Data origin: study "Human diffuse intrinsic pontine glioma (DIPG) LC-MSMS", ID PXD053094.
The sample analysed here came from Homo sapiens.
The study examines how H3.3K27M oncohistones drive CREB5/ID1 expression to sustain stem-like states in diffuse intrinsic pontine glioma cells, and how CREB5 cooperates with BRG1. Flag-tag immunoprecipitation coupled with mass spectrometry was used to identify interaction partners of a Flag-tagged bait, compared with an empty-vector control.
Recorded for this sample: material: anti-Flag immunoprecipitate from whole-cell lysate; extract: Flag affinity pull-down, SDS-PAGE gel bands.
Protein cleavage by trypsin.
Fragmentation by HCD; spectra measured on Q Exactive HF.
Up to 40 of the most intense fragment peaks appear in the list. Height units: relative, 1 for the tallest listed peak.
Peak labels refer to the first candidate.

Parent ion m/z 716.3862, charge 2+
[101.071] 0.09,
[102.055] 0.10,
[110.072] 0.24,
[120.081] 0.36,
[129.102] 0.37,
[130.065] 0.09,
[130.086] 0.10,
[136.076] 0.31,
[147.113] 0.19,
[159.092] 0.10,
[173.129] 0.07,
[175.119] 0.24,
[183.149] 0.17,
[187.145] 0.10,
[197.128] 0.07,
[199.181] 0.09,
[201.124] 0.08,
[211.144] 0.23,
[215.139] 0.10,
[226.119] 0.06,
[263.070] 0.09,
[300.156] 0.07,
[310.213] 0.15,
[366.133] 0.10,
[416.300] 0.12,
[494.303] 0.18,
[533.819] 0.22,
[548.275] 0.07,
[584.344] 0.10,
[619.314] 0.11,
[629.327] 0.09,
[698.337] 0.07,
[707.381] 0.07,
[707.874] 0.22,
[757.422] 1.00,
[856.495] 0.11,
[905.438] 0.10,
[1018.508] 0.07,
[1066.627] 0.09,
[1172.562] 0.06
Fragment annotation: y1+ = 147.113 | y3+ = 416.300 | y6+ = 757.422 | y7+ = 856.495 | y9+ = 1066.627 | y9++ = 533.819 | y10++ = 584.344 | b3+ = 366.133 | y1-H2O+ = 129.102 | y1-NH3+ = 130.086 | prec-H2O++ = 707.381 | prec-NH3++ = 707.874 | int. PLV = 310.213 | immonium E = 102.055
Proposed peptides:
1) C[Trioxidation]LTPLVPEDLRK (85%)
Mods: trioxidation on C1
Theoretical neutral mass: 1430.7439 Da
Intensity explained: 47%
Bond coverage: 6 of 11
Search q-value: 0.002
Protein: Double-strand-break repair protein rad21 homolog (RAD21, O60216)
Residues: 392-403
Organism: Homo sapiens
Precursor neutral mass: 1430.758 Da
Stretches of unproven order: C1-L2, P4-L5, P7-D9, L10-R11